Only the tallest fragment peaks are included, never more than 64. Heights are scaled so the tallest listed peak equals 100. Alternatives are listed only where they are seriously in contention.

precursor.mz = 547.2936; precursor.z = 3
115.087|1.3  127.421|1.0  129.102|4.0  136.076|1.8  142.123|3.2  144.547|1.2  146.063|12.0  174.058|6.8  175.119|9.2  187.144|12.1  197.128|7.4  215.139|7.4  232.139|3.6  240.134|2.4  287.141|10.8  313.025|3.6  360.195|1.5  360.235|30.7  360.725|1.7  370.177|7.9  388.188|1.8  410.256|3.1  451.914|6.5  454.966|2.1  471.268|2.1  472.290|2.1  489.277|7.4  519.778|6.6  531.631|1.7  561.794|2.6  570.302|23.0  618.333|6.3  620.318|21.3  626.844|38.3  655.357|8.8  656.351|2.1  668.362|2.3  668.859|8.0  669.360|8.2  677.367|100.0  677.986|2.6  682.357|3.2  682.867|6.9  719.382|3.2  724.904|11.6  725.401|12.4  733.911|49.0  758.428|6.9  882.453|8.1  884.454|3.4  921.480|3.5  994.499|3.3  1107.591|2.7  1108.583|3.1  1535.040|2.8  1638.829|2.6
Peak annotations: 175.119 is y1; 232.139 is y2; 360.235 is y3; 489.277 is y4; 620.318 is y5; 719.382 is y6; 360.195 is y6 2+; 882.453 is y7; 519.778 is y8 2+; 570.302 is y9 2+; 626.844 is y10 2+; 677.367 is y11 2+; 451.914 is y11 3+; 733.911 is y12 2+; 174.058 is b1; 287.141 is b2; 388.188 is b3; 758.428 is b6; 921.480 is b7; 471.268 is y4-H2O; 561.794 is y9-NH3 2+; 618.333 is y10-NH3 2+; 668.362 is y11-H2O 2+; 668.859 is y11-NH3 2+; 724.904 is y12-H2O 2+; 725.401 is y12-NH3 2+; 370.177 is b3-H2O; 146.063 is a1; 187.144 is internal-LT-CO; 197.128 is internal-LT-H2O; 215.139 is internal-LT; 472.290 is internal-TLTR; 136.076 is immonium Y; 669.360 is y11-NH3 2+ isotope
Candidate sequences:
- (ac)-MLTLTRYVMEKGR - confident
Elemental formula: C71H122N20O20S2
Calculated monoisotopic mass: 1638.8586 Da
Explained intensity: 87%
Cleavages seen: 12 of 12
Protein's organism: Homo sapiens
Observed mass: 1638.859 Da
Order not fixed by the main ion series: none

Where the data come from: Sample source (organism): Homo sapiens. Fragmentation mode: HCD.